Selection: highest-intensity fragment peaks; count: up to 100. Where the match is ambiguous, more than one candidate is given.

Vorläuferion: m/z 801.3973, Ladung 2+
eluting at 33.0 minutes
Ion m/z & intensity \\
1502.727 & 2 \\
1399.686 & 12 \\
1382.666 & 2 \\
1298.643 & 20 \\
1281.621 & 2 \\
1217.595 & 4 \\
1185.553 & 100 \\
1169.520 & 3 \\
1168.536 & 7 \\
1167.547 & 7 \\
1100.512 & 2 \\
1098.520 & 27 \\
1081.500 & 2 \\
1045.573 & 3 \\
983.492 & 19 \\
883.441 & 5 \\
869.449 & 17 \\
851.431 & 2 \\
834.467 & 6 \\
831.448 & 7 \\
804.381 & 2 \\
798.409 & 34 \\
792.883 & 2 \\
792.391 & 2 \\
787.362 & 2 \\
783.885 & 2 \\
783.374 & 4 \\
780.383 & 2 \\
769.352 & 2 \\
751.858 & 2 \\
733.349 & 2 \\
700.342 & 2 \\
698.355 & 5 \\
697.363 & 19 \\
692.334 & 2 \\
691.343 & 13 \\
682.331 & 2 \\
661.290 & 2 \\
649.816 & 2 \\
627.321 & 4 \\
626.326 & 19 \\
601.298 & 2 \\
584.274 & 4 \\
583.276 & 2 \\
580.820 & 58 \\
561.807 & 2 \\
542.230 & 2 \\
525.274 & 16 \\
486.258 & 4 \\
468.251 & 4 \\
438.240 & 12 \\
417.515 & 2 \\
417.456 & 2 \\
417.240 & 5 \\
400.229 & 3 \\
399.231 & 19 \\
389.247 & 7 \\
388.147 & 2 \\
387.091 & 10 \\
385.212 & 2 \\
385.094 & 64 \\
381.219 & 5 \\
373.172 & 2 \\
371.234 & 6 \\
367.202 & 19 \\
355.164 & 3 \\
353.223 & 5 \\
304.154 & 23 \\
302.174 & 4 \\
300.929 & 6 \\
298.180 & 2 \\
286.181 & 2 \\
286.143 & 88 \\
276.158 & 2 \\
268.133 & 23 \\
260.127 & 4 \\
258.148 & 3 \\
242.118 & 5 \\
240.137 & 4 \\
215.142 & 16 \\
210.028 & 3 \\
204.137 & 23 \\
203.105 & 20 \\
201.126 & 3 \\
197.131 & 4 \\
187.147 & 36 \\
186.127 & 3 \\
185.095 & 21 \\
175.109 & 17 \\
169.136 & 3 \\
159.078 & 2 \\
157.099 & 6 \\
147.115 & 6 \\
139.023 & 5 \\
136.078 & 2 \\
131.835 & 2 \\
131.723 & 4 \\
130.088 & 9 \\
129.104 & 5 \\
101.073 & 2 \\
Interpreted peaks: y1-H2O (129.104); y1-NH3 (130.088); Y immonium (136.078); y1 (147.115); SA internal (159.078); a2 (175.109); b2-H2O (185.095); y2-H2O (186.127); TI-CO internal (187.147); TI-H2O internal (197.131); IS internal (201.126); b2 (203.105); y2 (204.137); TI internal (215.142); ATS-H2O internal (242.118); ATS internal (260.127); a3 (276.158); b3-H2O (286.143); TIS internal (302.174); b3 (304.154); y3 (367.202); a4 (389.247); b4-H2O (399.231); b4 (417.240); y4 (438.240); b5-H2O (486.258); y5 (525.274); y12-H2O++ (584.274); y6 (626.326); y13++ (649.816); y14-H2O++ (691.343); y7 (697.363); y14++ (700.342); b7 (733.349); b8-NH3 (787.362); parent-H2O++ (792.391); parent-NH3++ (792.883); y8 (798.409); b8 (804.381); y9-H2O (851.431); y9 (869.449); y10 (983.492); y11-NH3 (1081.500); y11 (1098.520); y12-H2O (1167.547); y12-NH3 (1168.536); y12 (1185.553); y13-NH3 (1281.621); y13 (1298.643); y14-NH3 (1382.666); y14 (1399.686)
Call: TTTISDNATATSAYGK - confident
Chemical formula: C66H108N18O28 | Monoisotopic mass: 1600.7580 Da | Intensity explained: 70% | Cleavages seen: 14 of 15 | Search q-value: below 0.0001 | Protein: Trypsin-like peptidase domain-containing protein (KII88_08475, A0AB35G195) | Taxon: Leuconostoc gelidum | Observed mass: 1600.780 Da | Order taken from the database: none

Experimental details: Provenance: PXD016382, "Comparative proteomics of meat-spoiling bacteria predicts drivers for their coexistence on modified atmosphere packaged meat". The protease used was trypsin. Precursors were fragmented using HCD; instrument: Q Exactive HF-X.